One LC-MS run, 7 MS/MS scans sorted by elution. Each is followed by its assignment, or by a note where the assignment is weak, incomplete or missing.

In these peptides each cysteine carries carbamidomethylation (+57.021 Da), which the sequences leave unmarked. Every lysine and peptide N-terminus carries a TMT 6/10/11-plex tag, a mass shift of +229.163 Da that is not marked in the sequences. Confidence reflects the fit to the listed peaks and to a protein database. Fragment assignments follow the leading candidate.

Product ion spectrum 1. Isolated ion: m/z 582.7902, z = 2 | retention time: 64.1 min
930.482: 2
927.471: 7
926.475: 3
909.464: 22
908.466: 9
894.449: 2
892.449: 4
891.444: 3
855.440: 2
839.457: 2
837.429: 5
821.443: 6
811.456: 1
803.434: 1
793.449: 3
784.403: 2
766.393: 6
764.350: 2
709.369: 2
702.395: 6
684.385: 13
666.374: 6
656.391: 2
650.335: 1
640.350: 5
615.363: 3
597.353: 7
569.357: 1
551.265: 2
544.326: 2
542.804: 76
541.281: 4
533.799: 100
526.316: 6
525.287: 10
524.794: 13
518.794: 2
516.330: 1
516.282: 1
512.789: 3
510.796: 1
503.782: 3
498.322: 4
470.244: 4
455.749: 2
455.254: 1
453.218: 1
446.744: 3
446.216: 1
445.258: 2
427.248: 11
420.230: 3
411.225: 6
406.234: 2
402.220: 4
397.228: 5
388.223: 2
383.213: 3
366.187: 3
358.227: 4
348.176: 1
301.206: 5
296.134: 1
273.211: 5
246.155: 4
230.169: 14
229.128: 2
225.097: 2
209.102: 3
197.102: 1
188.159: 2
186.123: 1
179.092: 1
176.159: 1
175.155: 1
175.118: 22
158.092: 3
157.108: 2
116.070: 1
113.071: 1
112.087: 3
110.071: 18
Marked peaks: 533.799 -> precursor-H3PO4++ | 175.118 -> y1 | 110.071 -> imm H | 230.169 -> tag ion | 684.385 -> b6-H3PO4 | 427.248 -> b3-H3PO4 | 597.353 -> b5-H3PO4 | 526.316 -> b4-H3PO4 | 411.225 -> b7-H3PO4++ | 766.393 -> y8-H3PO4 | 821.443 -> b7-H3PO4 | 301.206 -> b1 | 640.350 -> y6 | 273.211 -> a1 | 358.227 -> b2 | 470.244 -> y4 | 541.281 -> y5 | 246.155 -> y2 | 366.187 -> y3-NH3 | 383.213 -> y3 | 112.087 -> imm R-NH3 | 158.092 -> y1-NH3 | 446.744 -> b8-H3PO4++ | 209.102 -> internal HA | 709.369 -> y7-H3PO4 | 764.350 -> b6-H2O | 157.108 -> y1-H2O | 229.128 -> y2-NH3 | 225.097 -> internal SH | 296.134 -> internal ASH | 453.218 -> y4-NH3 | 197.102 -> internal SH-CO
Match: AGS(ph)VASHAR (0.99)
Modifications: phosphorylation on S3
Chemical formula: C42[13C]4H79N15[15N]O17P
Species: Chlamydomonas reinhardtii
Order not fixed by the main ion series: none

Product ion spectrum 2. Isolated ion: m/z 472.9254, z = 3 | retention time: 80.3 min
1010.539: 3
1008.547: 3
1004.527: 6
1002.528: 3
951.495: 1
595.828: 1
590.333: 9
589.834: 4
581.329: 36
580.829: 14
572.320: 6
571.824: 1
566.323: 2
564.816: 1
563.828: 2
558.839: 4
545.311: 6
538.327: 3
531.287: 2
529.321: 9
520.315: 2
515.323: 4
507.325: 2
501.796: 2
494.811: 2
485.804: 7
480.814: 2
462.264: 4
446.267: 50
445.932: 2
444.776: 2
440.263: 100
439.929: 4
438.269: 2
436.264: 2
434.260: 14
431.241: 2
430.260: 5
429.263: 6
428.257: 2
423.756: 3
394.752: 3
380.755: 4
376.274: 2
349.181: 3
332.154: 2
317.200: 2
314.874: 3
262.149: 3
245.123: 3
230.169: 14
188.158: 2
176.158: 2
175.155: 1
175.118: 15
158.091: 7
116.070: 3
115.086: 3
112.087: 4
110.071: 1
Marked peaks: 440.263 -> precursor-H3PO4+++ | 175.118 -> y1 | 230.169 -> tag ion | 529.321 -> b6-H3PO4++ | 158.091 -> y1-NH3 | 485.804 -> b5-H3PO4++ | 429.263 -> b4-H3PO4++ | 112.087 -> imm R-NH3 | 462.264 -> y4 | 349.181 -> y3 | 394.752 -> b3++ | 245.123 -> y2-NH3 | 262.149 -> y2 | 501.796 -> y7-H3PO4++ | 531.287 -> y5-H3PO4 | 444.776 -> y6-H3PO4++ | 431.241 -> b2 | 317.200 -> b1 | 332.154 -> y3-NH3
Match: SNKS(ph)LSSR (0.99)
Modifications: phosphorylation on S4
Chemical formula: C50[13C]8H104N15[15N]2O21P
Species: Chlamydomonas reinhardtii
Order not fixed by the main ion series: none

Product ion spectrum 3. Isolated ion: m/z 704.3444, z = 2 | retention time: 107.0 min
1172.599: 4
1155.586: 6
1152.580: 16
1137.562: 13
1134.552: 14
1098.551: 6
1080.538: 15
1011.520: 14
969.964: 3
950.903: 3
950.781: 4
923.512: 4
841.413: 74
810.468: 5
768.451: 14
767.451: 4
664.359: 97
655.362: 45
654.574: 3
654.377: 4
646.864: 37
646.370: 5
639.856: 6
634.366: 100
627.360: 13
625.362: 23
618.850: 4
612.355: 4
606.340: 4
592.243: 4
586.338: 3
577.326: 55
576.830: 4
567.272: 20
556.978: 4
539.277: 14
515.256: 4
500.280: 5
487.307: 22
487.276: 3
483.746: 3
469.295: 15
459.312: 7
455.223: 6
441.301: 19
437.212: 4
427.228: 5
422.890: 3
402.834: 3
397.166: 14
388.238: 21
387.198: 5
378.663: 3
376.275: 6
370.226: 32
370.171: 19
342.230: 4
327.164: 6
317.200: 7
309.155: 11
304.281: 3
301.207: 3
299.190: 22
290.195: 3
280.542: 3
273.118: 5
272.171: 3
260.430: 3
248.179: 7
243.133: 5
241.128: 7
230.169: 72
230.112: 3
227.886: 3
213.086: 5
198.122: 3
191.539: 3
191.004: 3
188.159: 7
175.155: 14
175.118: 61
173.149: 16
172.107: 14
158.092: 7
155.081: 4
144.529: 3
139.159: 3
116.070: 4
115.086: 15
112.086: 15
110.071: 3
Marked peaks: 841.413 -> y9 | 230.169 -> tag ion | 175.118 -> y1 | 370.226 -> b2-H3PO4 | 567.272 -> b3 | 370.171 -> y3-NH3 | 112.086 -> imm R-NH3 | 469.295 -> b3-H3PO4 | 397.166 -> b1 | 539.277 -> a3 | 1011.520 -> y11 | 158.092 -> y1-NH3 | 455.223 -> internal PGATGA | 327.164 -> internal PGAT | 273.118 -> y2-NH3 | 387.198 -> y3 | 515.256 -> y5 | 923.512 -> b9-H3PO4 | 230.112 -> internal GAT
Match: S(ph)AVPGATGAPDR (0.99)
Modifications: phosphorylation on S1
Chemical formula: C53[13C]4H96N16[15N]O22P
Species: Chlamydomonas reinhardtii
Order not fixed by the main ion series: A2-V3, P4-T7, G8-A9, P10-D11

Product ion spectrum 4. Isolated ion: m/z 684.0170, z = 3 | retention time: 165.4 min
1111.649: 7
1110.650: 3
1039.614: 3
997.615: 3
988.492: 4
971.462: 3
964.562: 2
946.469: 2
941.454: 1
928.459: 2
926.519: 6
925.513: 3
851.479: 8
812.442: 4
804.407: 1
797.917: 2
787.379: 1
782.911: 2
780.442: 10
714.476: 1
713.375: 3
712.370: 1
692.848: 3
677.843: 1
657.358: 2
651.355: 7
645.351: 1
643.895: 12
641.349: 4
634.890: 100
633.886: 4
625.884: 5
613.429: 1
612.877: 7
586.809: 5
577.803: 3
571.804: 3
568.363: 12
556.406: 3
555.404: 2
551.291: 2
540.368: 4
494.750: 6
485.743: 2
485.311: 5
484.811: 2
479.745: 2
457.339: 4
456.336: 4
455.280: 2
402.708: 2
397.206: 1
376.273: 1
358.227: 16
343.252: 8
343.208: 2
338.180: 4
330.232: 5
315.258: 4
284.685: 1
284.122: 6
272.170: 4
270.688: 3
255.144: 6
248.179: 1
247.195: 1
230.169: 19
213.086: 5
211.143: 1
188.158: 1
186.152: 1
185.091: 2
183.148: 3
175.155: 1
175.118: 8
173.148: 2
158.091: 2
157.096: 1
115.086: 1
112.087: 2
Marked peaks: 230.169 -> tag ion | 358.227 -> b1 | 568.363 -> b3 | 780.442 -> b5 | 851.479 -> b6 | 175.118 -> y1 | 651.355 -> precursor-H3PO4+++ | 494.750 -> y9-H3PO4++ | 284.122 -> internal PDA | 330.232 -> a1 | 586.809 -> y11-H3PO4++ | 540.368 -> a3 | 988.492 -> y9-H3PO4 | 338.180 -> y2 | 692.848 -> y13-H3PO4++ | 797.917 -> y15-H3PO4++ | 402.708 -> y7-H3PO4++ | 455.280 -> b2 | 964.562 -> b7 | 112.087 -> imm R-NH3 | 551.291 -> y10-H3PO4++ | 158.091 -> y1-NH3 | 804.407 -> y7-H3PO4 | 397.206 -> internal IPDA
Match: QPIPDALPSPGRS(ph)SYR (0.50) / QPIPDALPSPGRSS(ph)YR (0.40) / QPIPDALPS(ph)PGRSSYR (0.05)
Localization is not certain.
Species: Chlamydomonas reinhardtii

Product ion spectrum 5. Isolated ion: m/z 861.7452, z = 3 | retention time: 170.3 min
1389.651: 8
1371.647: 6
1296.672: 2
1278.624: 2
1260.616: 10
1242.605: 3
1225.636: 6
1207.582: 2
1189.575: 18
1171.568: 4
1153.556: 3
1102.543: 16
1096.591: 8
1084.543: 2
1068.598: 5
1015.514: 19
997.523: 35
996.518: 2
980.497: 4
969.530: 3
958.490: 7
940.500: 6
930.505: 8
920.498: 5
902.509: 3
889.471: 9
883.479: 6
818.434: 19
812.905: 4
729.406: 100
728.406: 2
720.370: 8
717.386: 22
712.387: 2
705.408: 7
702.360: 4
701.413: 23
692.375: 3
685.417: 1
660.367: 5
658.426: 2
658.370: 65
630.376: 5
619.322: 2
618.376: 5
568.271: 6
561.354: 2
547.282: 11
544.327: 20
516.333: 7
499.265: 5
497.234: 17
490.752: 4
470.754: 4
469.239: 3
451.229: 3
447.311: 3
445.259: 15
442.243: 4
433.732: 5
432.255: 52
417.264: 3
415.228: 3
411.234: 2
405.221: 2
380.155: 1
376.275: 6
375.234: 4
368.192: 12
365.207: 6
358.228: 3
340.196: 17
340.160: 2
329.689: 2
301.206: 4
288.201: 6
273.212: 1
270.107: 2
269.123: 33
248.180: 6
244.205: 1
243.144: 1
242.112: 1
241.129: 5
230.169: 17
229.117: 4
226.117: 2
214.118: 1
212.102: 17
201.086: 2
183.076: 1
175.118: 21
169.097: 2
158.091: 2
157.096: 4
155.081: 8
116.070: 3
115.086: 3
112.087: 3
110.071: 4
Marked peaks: 729.406 -> b6 | 658.370 -> b5 | 432.255 -> y4 | 997.523 -> b10 | 269.123 -> internal PGGG | 701.413 -> a6 | 717.386 -> y7 | 175.118 -> y1 | 544.327 -> b4 | 818.434 -> y8 | 1015.514 -> y11-H3PO4 | 1189.575 -> y13-H3PO4 | 497.234 -> internal PGGGVE | 230.169 -> tag ion | 212.102 -> internal PGG | 1102.543 -> y12-H3PO4 | 445.259 -> b3 | 368.192 -> internal PGGGV | 547.282 -> y5 | 1260.616 -> y14-H3PO4 | 889.471 -> y9 | 1389.651 -> y15-H3PO4 | 1096.591 -> b11 | 155.081 -> internal PG | 516.333 -> a4 | 958.490 -> y10-H3PO4 | 883.479 -> b8 | 940.500 -> b9 | 288.201 -> y2 | 1225.636 -> b12 | 630.376 -> a5 | 1068.598 -> a11 | 660.367 -> y6 | 301.206 -> b1 | 980.497 -> b10-NH3 | 157.096 -> internal GV | 229.117 -> internal VE | 375.234 -> y3 | 969.530 -> a10 | 417.264 -> a3 | 358.228 -> b2 | 415.228 -> y4-NH3 | 112.087 -> imm R-NH3 | 1296.672 -> b13 | 712.387 -> b6-NH3 | 158.091 -> y1-NH3 | 340.160 -> internal NAPG | 226.117 -> internal APG | 169.097 -> internal AP | 201.086 -> internal EA | 183.076 -> internal EA-H2O | 214.118 -> internal VN | 273.212 -> a1
Match: AGSVNAPGGGVEASSGS(ph)ATGLDGSLR (0.98)
Modifications: phosphorylation on S17
Chemical formula: C99[13C]4H173N31[15N]O43P
Species: Chlamydomonas reinhardtii
Order not fixed by the main ion series: P7-G8, S14-S17

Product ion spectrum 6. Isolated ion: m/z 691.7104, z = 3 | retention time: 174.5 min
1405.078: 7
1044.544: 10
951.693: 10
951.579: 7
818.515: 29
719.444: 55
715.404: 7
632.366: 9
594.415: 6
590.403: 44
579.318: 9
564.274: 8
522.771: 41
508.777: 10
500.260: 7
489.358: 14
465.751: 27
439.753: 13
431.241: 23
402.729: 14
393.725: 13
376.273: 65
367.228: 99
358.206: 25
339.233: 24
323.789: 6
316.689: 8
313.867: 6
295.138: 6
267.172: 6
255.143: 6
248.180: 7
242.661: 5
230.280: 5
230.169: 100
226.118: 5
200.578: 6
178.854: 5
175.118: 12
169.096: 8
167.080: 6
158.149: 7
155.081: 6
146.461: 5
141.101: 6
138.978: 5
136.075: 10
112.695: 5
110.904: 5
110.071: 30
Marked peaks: 230.169 -> tag ion | 367.228 -> b1 | 376.273 -> y1 | 719.444 -> y4 | 590.403 -> y3 | 522.771 -> b9-H3PO4++ | 110.071 -> imm H | 818.515 -> y5 | 465.751 -> b8-H3PO4++ | 358.206 -> b5-H3PO4++ | 339.233 -> a1 | 489.358 -> y2 | 393.725 -> b6-H3PO4++ | 1044.544 -> b9-H3PO4 | 579.318 -> b10-H3PO4++ | 632.366 -> b4 | 169.096 -> internal PA | 316.689 -> b4++ | 715.404 -> b5-H3PO4 | 141.101 -> internal PA-CO
Match: HPPAT(ph)AGSNLVETIK (0.55) / HPPATAGS(ph)NLVETIK (0.45)
Localization is not certain.
Species: Chlamydomonas reinhardtii

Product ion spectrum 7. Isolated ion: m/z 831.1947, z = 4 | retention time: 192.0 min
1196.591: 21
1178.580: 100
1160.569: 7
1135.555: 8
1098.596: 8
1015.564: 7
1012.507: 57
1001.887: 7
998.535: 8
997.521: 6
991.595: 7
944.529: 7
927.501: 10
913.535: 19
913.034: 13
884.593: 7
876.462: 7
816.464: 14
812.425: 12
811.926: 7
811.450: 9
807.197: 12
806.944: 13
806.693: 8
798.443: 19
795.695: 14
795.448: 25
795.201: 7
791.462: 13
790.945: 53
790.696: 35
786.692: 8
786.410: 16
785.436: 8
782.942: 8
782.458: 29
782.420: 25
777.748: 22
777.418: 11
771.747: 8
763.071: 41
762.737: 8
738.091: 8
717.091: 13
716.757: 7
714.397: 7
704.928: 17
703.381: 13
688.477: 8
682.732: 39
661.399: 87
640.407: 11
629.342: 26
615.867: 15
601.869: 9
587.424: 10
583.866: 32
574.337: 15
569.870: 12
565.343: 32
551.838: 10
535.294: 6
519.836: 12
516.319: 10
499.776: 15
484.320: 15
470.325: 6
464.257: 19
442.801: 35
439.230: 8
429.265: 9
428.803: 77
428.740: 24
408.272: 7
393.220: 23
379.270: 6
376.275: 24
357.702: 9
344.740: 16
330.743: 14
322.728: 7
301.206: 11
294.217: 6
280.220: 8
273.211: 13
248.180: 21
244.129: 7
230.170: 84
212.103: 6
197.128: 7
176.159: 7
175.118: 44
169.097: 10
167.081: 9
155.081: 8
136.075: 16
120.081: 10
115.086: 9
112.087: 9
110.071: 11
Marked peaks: 1178.580 -> y10-H3PO4 | 230.170 -> tag ion | 1012.507 -> y8 | 175.118 -> y1 | 682.732 -> b12+++ | 442.801 -> b4++ | 344.740 -> b2++ | 786.410 -> y6 | 136.075 -> imm Y | 615.867 -> b7++ | 574.337 -> internal TKD | 806.944 -> precursor-H3PO4++++ isotope | 703.381 -> internal ETKD | 807.197 -> precursor-H3PO4++++ 2nd isotope | 587.424 -> b1 | 120.081 -> imm F | 551.838 -> b6++ | 516.319 -> b5++ | 112.087 -> imm R-NH3 | 439.230 -> y3 | 688.477 -> b2 | 806.693 -> precursor-H3PO4++++ | 876.462 -> y13-H3PO4++ | 884.593 -> b4 | 294.217 -> b1++ | 997.521 -> y15-H3PO4++
Match: KTPVM(ox)AQLETKDPS(ph)PESFIYTR (0.60) / KTPVM(ox)AQLET(ph)KDPSPESFIYTR (0.35)
Localization is not certain.
Species: Chlamydomonas reinhardtii

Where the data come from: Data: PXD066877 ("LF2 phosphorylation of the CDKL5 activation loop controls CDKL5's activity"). The sample was taken from Chlamydomonas reinhardtii. The proteins had been digested by trypsin. How were the ions fragmented? By HCD.